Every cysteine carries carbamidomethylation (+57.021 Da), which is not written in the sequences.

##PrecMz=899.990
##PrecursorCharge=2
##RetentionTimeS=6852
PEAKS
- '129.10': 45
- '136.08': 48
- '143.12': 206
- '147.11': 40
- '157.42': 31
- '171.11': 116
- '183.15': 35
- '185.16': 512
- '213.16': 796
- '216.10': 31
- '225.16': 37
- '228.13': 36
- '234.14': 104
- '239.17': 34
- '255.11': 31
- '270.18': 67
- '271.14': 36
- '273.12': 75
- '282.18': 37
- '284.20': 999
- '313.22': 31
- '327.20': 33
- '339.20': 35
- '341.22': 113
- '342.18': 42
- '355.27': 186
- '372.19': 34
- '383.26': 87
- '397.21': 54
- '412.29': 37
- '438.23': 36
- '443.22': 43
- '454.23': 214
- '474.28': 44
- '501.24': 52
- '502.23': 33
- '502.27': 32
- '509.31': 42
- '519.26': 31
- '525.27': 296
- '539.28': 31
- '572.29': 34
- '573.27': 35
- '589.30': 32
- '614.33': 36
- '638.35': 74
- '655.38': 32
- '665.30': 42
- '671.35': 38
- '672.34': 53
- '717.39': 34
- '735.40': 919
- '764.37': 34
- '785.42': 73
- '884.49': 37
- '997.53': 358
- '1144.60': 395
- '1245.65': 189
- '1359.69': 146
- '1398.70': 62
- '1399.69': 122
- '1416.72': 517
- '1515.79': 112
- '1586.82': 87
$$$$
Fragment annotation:
- y1-H2O, 129.10
- immonium Y, 136.08
- internal-VA-CO, 143.12
- y1, 147.11
- internal-VA, 171.11
- a2, 185.16
- b2, 213.16
- internal-NT, 216.10
- internal-AVG, 228.13
- y2, 234.14
- internal-GNT-H2O, 255.11
- internal-VAV, 270.18
- internal-VGN, 271.14
- internal-GNT, 273.12
- internal-PIA, 282.18
- b3, 284.20
- internal-VAVG, 327.20
- internal-PIAG, 339.20
- internal-AVGN, 342.18
- a4, 355.27
- internal-VGNT, 372.19
- b4, 383.26
- y3, 397.21
- y4, 454.23
- internal-PIAGY, 502.27
- y5, 525.27
- internal-PIAGYS, 589.30
- y11-H2O^2, 614.33
- y6, 638.35
- b7, 655.38
- y12-H2O^2, 671.35
- y7-H2O, 717.39
- y7, 735.40
- b8-NH3, 785.42
- b9-NH3, 884.49
- y9, 997.53
- y10, 1144.60
- y11, 1245.65
- y12, 1359.69
- y13-H2O, 1398.70
- y13-NH3, 1399.69
- y13, 1416.72
- y14, 1515.79
- y15, 1586.82
Leading candidate: LVAVGNTFVYPIAGYSK 0.99
Modified residues: none
Molecular formula: C86H131N19O23
Calculated monoisotopic mass: 1797.9665 Da
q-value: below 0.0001
Protein match: D-methionine-binding lipoprotein MetQ (metQ, Q8X8V9)
Taxon: Escherichia coli
Observed mass: 1797.965 Da

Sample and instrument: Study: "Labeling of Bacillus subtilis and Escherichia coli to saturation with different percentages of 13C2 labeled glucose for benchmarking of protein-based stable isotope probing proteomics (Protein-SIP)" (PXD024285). The study's record names Escherichia coli and Bacillus subtilis subsp. subtilis 6051-HGW. Experimental condition: strain: K12; material: cells; medium: M9 minimal medium with glucose; treatment: glucose-2-13C labeling; dose: 0% 13C2 glucose (natural abundance). Proteolysis: trypsin. Fragmentation was carried out by HCD, with Q Exactive Plus as the instrument.